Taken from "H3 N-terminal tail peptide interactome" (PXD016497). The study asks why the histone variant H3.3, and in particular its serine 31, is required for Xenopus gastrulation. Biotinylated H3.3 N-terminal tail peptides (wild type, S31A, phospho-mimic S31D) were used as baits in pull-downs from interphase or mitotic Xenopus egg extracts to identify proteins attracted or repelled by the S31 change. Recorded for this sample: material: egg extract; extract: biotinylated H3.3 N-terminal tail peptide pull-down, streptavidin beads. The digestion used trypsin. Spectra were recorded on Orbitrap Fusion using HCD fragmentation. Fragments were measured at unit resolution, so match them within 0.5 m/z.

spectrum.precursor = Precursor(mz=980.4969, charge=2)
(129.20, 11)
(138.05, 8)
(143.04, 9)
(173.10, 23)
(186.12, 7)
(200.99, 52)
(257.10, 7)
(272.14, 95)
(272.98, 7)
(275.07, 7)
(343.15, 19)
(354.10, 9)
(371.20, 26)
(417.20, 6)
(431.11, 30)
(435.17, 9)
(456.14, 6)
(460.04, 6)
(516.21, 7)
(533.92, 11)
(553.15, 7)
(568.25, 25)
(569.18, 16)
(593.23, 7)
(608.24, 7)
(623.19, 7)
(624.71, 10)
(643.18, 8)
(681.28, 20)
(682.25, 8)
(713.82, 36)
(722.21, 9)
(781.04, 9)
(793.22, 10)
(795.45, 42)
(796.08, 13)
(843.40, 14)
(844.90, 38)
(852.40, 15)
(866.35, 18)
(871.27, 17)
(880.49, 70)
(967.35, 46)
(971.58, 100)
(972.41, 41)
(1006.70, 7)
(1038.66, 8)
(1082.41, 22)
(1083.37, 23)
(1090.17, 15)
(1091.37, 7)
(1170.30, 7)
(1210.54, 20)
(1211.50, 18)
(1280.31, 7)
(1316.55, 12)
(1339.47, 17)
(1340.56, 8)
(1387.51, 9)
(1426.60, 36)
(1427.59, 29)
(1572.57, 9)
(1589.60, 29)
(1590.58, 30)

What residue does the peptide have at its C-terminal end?
Lysine, written K.

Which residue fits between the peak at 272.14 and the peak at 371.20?
The residue matching the gap of 99.06 is valine (V), residue mass 99.07.

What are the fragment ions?
y2+ +QK at 275.07, y3+ +R at 431.11, y4+ +H at 568.25, y5+ +I at 681.28, y7+ +GQ at 866.35, y8+ +T at 967.35, y9+ +D at 1082.41, y10+ +Q at 1210.54, y11+ +E at 1339.47, y12+ +S at 1426.60, y12++ at 713.82, y13+ +Y at 1589.60, y13++ at 795.45, y14++ +V at 844.90, y15++ +A at 880.49, b2+ +TV at 200.99, b3+ +A at 272.14, b4+ +V at 371.20, b15++ at 843.40, y2-H2O+ at 257.10, y13-NH3+ at 1572.57, y15-H2O++ at 871.27, b4-NH3+ at 354.10, b5-H2O+ at 516.21, a2+ at 173.10, a4+ at 343.15, a6+ at 593.23, a7+ at 722.21, prec-H2O++ at 971.58, y5+ isotope at 682.25, y10+ isotope at 1211.50, y11+ isotope at 1340.56, y12+ isotope at 1427.59, y13+ isotope at 1590.58

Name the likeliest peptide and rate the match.
1) TVAVYSEQDTGQIHRQK (99%)

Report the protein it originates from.
Pyruvate carboxylase (LOC108715122, A0A1L8GCZ4), residues 63 to 79.